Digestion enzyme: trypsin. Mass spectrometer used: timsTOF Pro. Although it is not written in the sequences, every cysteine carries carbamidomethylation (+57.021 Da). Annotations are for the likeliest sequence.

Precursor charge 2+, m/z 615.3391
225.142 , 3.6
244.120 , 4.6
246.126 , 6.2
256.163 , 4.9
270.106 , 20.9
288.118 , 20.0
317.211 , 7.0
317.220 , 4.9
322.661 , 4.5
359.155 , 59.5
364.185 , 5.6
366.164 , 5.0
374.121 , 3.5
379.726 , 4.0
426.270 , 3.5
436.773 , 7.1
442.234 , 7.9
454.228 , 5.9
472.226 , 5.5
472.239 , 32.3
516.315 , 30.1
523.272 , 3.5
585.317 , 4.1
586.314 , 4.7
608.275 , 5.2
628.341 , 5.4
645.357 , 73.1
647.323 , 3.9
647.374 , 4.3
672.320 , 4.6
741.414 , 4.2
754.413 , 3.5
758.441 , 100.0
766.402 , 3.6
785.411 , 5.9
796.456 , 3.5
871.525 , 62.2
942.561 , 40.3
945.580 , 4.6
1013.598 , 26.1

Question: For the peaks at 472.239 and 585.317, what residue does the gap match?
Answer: Subtraction gives 113.078, which matches the residue mass of leucine or isoleucine (L/I) (113.084).

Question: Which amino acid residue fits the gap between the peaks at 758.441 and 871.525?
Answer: A residue mass of 113.084, that of leucine or isoleucine (L/I), matches the observed gap of 113.084.

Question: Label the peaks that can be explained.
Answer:
- 256.163: internal AAL
- 270.106: b3-H2O+
- 288.118: b3+
- 317.220: y3+
- 359.155: b4+
- 379.726: y7++
- 454.228: b5-H2O+
- 472.239: b5+
- 516.315: y5+
- 585.317: b6+
- 628.341: y6-NH3+
- 645.357: y6+
- 741.414: y7-NH3+
- 758.441: y7+
- 785.411: b8+
- 871.525: y8+
- 942.561: y9+
- 1013.598: y10+

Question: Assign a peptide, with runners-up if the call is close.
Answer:
- DTAALLEAQGLK: 0.99

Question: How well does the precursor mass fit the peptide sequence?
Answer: The error is -2.2 ppm, given a calculated m/z of 615.3404.